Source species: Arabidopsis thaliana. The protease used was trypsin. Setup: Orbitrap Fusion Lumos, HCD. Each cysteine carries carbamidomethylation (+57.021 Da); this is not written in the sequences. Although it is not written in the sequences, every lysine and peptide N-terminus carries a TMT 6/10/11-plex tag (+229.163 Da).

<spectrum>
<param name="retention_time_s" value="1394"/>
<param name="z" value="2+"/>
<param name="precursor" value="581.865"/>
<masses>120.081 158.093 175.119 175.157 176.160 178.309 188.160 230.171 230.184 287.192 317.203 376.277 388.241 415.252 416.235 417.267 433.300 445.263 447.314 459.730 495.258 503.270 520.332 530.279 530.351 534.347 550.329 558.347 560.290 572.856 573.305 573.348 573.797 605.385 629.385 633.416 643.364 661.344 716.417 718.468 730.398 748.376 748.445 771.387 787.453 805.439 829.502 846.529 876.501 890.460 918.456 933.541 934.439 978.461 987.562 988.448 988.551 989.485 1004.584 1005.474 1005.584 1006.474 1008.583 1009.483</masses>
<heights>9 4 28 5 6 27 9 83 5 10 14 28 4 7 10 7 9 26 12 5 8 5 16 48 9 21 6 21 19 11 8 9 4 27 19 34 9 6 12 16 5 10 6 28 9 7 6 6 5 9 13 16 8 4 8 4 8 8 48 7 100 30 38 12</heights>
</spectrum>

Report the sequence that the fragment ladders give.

The precursor, m/z 581.865 with charge state 2+, has neutral mass 1161.715 Da.

y fragments, read from the C-terminus, starting with one water and one proton (19.018):
y1 376.277: +357.259 = K(+229.16)
y2 447.314: +71.037 = A
y3 534.347: +87.033 = S
y4 605.385: +71.038 = A
y5 718.468: +113.083 = L/I
y6 846.529: +128.061 = Q
The gap from the last y ion to the whole peptide (MH+) is 316.19, which corresponds to S with the terminal +229.16

Reading from the N-terminal end, the b series starts at a proton (1.007):
b1 317.203: +316.196 = S with the terminal +229.16
b2 445.263: +128.060 = Q
b3 558.347: +113.084 = L/I
b4 629.385: +71.038 = A
b5 716.417: +87.032 = S
b6 787.453: +71.036 = A
Delta (MH+ - H2O - last b): 357.26 = K(+229.16)

Assigned peptide SQLASAK, theoretical mass 1161.712 Da. The steps do not tell L from I, so the letters chosen there are not shown by the ladders.

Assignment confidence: confident
Marked peaks: 230.171 tag ion, 317.203 b1, 376.277 y1, 415.252 y6-NH3 2+, 417.267 a2, 445.263 b2, 447.314 y2, 530.351 a3, 534.347 y3, 558.347 b3, 572.856 parent-H2O 2+, 573.348 parent-NH3 2+, 605.385 y4, 629.385 b4, 716.417 b5, 718.468 y5, 787.453 b6, 829.502 y6-NH3, 846.529 y6
Probably co-isolated: GQDLSGK, 2+, precursor 581.85. Ions: 433.300 y2, 520.332 y3, 530.279 b3, 633.416 y4, 643.364 b4, 730.398 b5, 748.445 y5, 876.501 y6